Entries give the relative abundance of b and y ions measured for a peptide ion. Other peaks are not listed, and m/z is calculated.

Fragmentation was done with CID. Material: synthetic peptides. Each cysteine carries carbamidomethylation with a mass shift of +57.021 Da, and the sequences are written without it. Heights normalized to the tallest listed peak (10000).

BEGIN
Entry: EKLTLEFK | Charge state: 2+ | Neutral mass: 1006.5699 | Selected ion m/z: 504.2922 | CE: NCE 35
m/z	RelativeIntensity	assignment
147.113	250	y1
258.145	540	b2
294.181	8403	y2
357.705	28	b6++
371.229	1309	b3
375.723	155	y6++
423.224	1654	y3
431.239	109	b7++
439.771	2974	y7++
472.277	197	b4
536.308	2161	y4
585.361	298	b5
637.356	4380	y5
714.403	2886	b6
750.440	10000	y6
861.472	375	b7
878.535	26	y7
END

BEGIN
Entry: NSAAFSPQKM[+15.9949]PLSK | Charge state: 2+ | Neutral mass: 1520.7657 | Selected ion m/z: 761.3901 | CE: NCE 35
m/z	RelativeIntensity	assignment
234.145	998	y2
273.119	1963	b3
344.156	1688	b4
347.229	299	y3
424.239	58	y7++
444.282	5938	y4
466.235	85	b9++
472.765	488	y8++
491.225	880	b5
516.281	1089	y9++
539.753	662	b10++
578.257	1026	b6
588.279	651	b11++
589.816	1481	y10++
591.317	1687	y5
625.334	2646	y11++
644.821	531	b12++
660.853	3284	y12++
675.310	129	b7
688.337	946	b13++
704.369	1376	y13++
719.412	1080	y6
803.368	295	b8
847.471	283	y7
931.463	1285	b9
944.523	10000	y8
1031.555	7617	y9
1078.499	4324	b10
1175.551	174	b11
1178.624	3662	y10
1249.661	1432	y11
1288.635	2493	b12
1320.698	220	y12
1375.667	800	b13
END

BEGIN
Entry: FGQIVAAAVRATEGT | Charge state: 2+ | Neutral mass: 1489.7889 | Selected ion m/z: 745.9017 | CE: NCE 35
m/z	RelativeIntensity	assignment
306.130	1005	y3
333.156	1877	b3
367.196	32	y7++
407.177	525	y4
438.233	64	y9++
446.240	1820	b4
478.214	1532	y5
507.298	417	b10++
523.285	177	y11++
542.817	437	b11++
545.308	3914	b5
579.828	403	y12++
593.341	1509	b12++
616.345	4395	b6
634.315	8560	y6
643.857	719	y13++
657.862	9341	b13++
672.367	640	y14++
686.373	7720	b14++
687.382	4780	b7
733.384	3904	y7
758.420	3674	b8
804.421	5835	y8
857.488	7524	b9
875.458	5869	y9
946.495	10000	y10
1013.589	5635	b10
1045.564	4683	y11
1084.626	3403	b11
1158.648	1102	y12
1185.674	7422	b12
1286.706	60	y13
1314.716	869	b13
1343.728	23	y14
END

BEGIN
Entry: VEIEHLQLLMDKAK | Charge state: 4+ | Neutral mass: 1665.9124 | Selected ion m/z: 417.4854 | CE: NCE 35
m/z	RelativeIntensity	assignment
147.113	83	y1
173.626	121	y3++
198.109	29	y5+++
218.150	39	y2
229.118	1362	b2
231.140	58	y4++
296.660	219	y5++
304.656	178	b5++
342.202	230	b3
346.245	339	y3
353.202	397	y6++
361.198	289	b6++
409.744	417	y7++
425.227	112	b7++
461.272	528	y4
471.245	641	b4
473.773	139	y8++
480.274	10000	y12+++
481.769	448	b8++
483.931	38	b12+++
507.610	57	b13+++
523.289	1267	y13+++
530.315	539	y9++
538.311	148	b9++
592.312	1060	y5
598.845	663	y10++
608.304	155	b5
663.366	371	y11++
705.396	196	y6
721.388	17	b6
760.911	5	b13++
818.480	35	y7
849.446	47	b7
962.531	62	b8
1075.615	7	b9
END

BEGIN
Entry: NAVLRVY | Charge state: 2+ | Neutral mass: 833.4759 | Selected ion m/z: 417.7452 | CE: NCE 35
m/z	RelativeIntensity	assignment
182.081	559	y1
186.087	2489	b2
275.671	23	y4++
277.674	40	b5++
281.150	316	y2
285.156	6382	b3
325.205	221	y5++
327.208	188	b6++
360.724	191	y6++
398.240	594	b4
437.251	1145	y3
550.335	10000	y4
554.341	351	b5
649.403	6631	y5
653.409	974	b6
720.440	98	y6
END

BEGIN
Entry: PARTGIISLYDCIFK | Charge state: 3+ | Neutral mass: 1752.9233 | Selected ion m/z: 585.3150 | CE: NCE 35
m/z	RelativeIntensity	assignment
169.097	33	b2
204.136	91	y3++
242.137	320	b5++
284.152	1251	y4++
294.181	682	y2
298.679	563	b6++
325.198	362	b3
341.665	1692	y5++
355.221	2827	b7++
398.737	2317	b8++
407.265	350	y3
423.197	1361	y6++
426.246	1190	b4
455.279	3499	b9++
479.739	984	y7++
483.267	566	b5
523.255	2271	y8++
536.811	1240	b10++
567.296	6821	y4
579.797	194	y9++
594.325	461	b11++
596.352	3098	b6
636.339	227	y10++
664.850	236	y11++
674.340	516	b12++
682.323	3972	y5
709.436	3452	b7
715.373	230	y12++
730.882	763	b13++
793.424	439	y13++
796.468	2017	b8
804.416	1064	b14++
828.943	340	y14++
845.386	10000	y6
909.552	1152	b9
958.470	1541	y7
1045.502	2111	y8
1072.615	64	b10
1158.586	90	y9
1187.642	31	b11
1271.670	17	y10
1347.673	25	b12
END

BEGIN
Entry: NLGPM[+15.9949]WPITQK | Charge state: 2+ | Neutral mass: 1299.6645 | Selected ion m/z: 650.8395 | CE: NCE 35
m/z	RelativeIntensity	assignment
228.134	569	b2
275.171	148	y2
285.156	379	b3
376.219	818	y3
382.208	16	b4
460.239	200	y7++
489.303	108	y4
508.765	2705	y8++
529.244	279	b5
537.276	10000	y9++
586.356	1998	y5
593.818	1851	y10++
715.323	657	b6
772.435	906	y6
812.376	63	b7
919.471	113	y7
925.460	450	b8
1016.523	1597	y8
1026.508	152	b9
1073.545	3281	y9
1154.566	355	b10
END

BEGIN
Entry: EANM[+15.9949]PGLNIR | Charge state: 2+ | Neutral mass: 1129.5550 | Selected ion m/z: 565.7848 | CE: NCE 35
m/z	RelativeIntensity	assignment
175.119	270	y1
201.087	54	b2
288.203	709	y2
315.130	168	b3
335.206	61	y6++
402.246	2871	y3
408.723	435	y7++
462.165	1057	b4
465.745	1417	y8++
501.263	75	y9++
515.330	521	y4
559.218	9	b5
572.352	379	y5
616.240	23	b6
669.404	10000	y6
729.324	295	b7
816.440	423	y7
843.367	62	b8
930.483	110	y8
956.451	155	b9
END

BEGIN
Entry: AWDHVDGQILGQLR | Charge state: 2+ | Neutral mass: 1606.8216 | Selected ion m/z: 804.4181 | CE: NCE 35
m/z	RelativeIntensity	assignment
258.124	99	b2
288.203	393	y2
373.151	79	b3
391.167	22	b7++
414.259	30	y7++
416.262	309	y3
455.196	32	b8++
473.283	3804	y4
500.283	15	y9++
510.210	2006	b4
549.817	31	y10++
568.280	53	b10++
586.367	2888	y5
609.278	4463	b5
618.346	7012	y11++
675.860	3796	y12++
699.451	1843	y6
717.362	63	b13++
724.305	3408	b6
768.900	755	y13++
781.326	487	b7
827.510	598	y7
884.531	5449	y8
909.385	1403	b8
999.558	10000	y9
1022.469	1724	b9
1098.627	4285	y10
1135.553	2379	b10
1192.575	463	b11
1235.686	537	y11
1320.633	618	b12
1350.712	517	y12
1433.717	528	b13
END

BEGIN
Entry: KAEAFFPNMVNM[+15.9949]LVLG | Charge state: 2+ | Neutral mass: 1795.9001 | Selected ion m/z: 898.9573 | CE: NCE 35
m/z	RelativeIntensity	assignment
288.192	35	y3
329.182	92	b3
400.219	364	b4
401.276	103	y4
453.229	8	b8++
547.287	3960	b5
548.311	731	y5
568.284	8	b10++
625.305	43	b11++
662.354	297	y6
694.356	6470	b6
698.823	485	b12++
755.365	2493	b13++
761.423	232	y7
791.409	2058	b7
804.899	10000	b14++
861.441	3931	b15++
905.452	79	b8
1006.506	88	y9
1036.492	546	b9
1103.559	3401	y10
1135.560	1473	b10
1249.603	255	b11
1250.627	1252	y11
1396.639	222	b12
1397.696	299	y12
1468.733	124	y13
1509.723	372	b13
1597.775	29	y14
1608.791	110	b14
END

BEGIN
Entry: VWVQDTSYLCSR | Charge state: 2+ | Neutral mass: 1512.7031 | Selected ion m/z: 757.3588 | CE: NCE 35
m/z	RelativeIntensity	assignment
262.151	658	y2
286.155	5747	b2
385.223	2253	b3
393.184	10	y6++
422.182	4302	y3
501.221	18	y8++
513.282	981	b4
535.266	4314	y4
565.251	318	y9++
614.785	3313	y10++
628.309	1582	b5
698.329	3169	y5
707.825	1903	y11++
729.357	1989	b6
785.361	3889	y6
816.389	634	b7
886.409	3982	y7
979.452	1342	b8
1001.436	6992	y8
1092.536	2183	b9
1129.494	9614	y9
1228.563	10000	y10
1252.567	797	b10
1339.599	168	b11
1414.642	28	y11
END

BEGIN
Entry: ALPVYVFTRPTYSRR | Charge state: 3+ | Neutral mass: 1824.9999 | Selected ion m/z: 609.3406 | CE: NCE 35
m/z	RelativeIntensity	assignment
175.119	65	y1
185.128	136	b2
282.181	101	b3
291.161	10	y4++
331.220	12	y2
381.250	111	b4
390.212	166	y6++
418.252	65	y3
468.262	302	y7++
544.313	232	b5
581.315	121	y4
592.320	815	y9++
623.353	28	b11++
641.854	1104	y10++
643.381	247	b6
682.363	54	y5
723.386	6729	y11++
748.401	28	b13++
772.920	1442	y12++
779.416	473	y6
790.450	119	b7
821.447	10000	y13++
826.451	216	b14++
877.989	27	y14++
891.497	71	b8
935.517	9	y7
1047.599	54	b9
1183.633	3	y9
1495.794	1	b13
END